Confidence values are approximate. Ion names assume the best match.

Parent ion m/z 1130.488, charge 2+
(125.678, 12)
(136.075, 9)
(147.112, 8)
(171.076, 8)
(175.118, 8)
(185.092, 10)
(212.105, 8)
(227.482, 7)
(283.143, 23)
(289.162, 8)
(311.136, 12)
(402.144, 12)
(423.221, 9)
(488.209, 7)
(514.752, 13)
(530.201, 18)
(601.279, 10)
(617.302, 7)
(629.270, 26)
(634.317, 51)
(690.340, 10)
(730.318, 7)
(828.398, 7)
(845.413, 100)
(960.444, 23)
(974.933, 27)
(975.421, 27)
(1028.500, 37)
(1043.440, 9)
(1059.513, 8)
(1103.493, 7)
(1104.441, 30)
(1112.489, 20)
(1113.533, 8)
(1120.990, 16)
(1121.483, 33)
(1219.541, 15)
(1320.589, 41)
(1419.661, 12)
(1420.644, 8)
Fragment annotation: 147.112 = y1, 423.221 = y3, 634.317 = y5, 845.413 = y7, 960.444 = y8, 1059.513 = y9, 1219.541 = y10, 1320.589 = y11, 1419.661 = y12, 975.421 = y17(2+), 311.136 = b2, 617.302 = y5-17, 828.398 = y7-17, 601.279 = y10-18(2+), 283.143 = a2, 1121.483 = p-18(2+), 185.092 = internal-PS, 212.105 = internal-PN, 402.144 = internal-PSGC[Carbamidomethyl], 136.075 = Y immonium
Leading candidate: FYPSGC[Carbamidomethyl]Q[Deamidated]VTC[Carbamidomethyl]VDPNPNFEK
Estimated confidence: 0.50
Competing matches: FYPSGC[Carbamidomethyl]QVTC[Carbamidomethyl]VDPNPNFEK as its M+1 isotope (0.45)
The 1 Da shift has two readings: isotope or deamidation.

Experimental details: Material from Bos taurus was analysed. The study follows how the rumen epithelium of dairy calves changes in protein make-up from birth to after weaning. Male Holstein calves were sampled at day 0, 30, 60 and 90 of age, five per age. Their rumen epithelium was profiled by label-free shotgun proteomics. The digest was prepared with trypsin. Instrument: Q Exactive HF, HCD.